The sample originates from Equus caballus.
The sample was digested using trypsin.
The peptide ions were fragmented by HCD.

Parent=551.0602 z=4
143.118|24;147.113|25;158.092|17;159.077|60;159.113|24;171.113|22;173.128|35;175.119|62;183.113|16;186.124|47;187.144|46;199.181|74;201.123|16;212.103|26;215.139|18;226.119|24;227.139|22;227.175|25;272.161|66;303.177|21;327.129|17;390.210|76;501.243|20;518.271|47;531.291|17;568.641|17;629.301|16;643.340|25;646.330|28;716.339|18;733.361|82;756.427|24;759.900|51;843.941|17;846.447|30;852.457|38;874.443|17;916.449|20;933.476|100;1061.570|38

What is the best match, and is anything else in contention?
TGLIIGKGGETIKSISQQSGAR
Estimated confidence: 0.99
Other possibilities: none in contention

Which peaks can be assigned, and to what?
int(GL-CO) (143.118) | y_1-NH3 (158.092) | b_2 (159.077) | int(GL) (171.113) | int(SI-CO) (173.128) | y_1 (175.119) | int(SI-H2O) (183.113) | int(GK) (186.124) | int(TI-CO) (187.144) | int(LI-CO) (199.181) | int(SI) (201.123) | int(TI) (215.139) | int(LI) (227.175) | b_3 (272.161) | y_3 (303.177) | y_4 (390.210) | y_5-NH3 (501.243) | y_5 (518.271) | y_10^2 (531.291) | y_17^3 (568.641) | y_6-NH3 (629.301) | y_6 (646.330) | y_7-NH3 (716.339) | y_7 (733.361) | y_15^2 (759.900) | y_17-NH3^2 (843.941) | y_8 (846.447) | y_17^2 (852.457) | y_9-NH3 (916.449) | y_9 (933.476) | y_10 (1061.570)

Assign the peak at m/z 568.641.
The ion y_17^3 gives the peak at m/z 568.641; it corresponds to the last 17 residues (GKGGETIKSISQQSGAR), charge 3+.

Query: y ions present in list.
y1, y3, y4, y5, y6, y7, y8, y9, y10, y15 and y17.

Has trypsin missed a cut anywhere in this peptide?
2, located after K7 and K13.